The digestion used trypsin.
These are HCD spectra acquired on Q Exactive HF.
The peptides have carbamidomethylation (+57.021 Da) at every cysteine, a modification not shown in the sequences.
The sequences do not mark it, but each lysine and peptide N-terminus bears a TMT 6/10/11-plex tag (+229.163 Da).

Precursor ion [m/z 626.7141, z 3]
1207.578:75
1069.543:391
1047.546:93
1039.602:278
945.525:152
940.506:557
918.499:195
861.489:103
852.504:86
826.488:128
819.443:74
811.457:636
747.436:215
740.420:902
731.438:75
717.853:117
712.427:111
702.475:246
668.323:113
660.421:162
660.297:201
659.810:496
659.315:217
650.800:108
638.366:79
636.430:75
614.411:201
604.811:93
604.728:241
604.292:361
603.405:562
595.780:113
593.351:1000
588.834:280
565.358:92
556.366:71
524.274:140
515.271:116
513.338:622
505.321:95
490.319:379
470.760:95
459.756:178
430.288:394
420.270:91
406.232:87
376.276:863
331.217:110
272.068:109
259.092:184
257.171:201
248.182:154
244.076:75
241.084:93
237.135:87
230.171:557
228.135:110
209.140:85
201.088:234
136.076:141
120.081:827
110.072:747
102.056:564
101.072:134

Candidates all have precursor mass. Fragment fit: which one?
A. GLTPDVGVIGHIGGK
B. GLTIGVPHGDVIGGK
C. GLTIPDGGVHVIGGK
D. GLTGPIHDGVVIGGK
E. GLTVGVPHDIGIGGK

The answer is C, GLTIPDGGVHVIGGK.

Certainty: very high
Peak annotations: {"376.276": "y1", "110.072": "H immonium", "603.405": "y4", "230.171": "tag ion", "490.319": "y3", "588.834": "b10++", "1039.602": "b9", "702.475": "y5", "614.411": "b4", "826.488": "b6", "228.135": "int IGG", "420.270": "y6++", "638.366": "b11++"}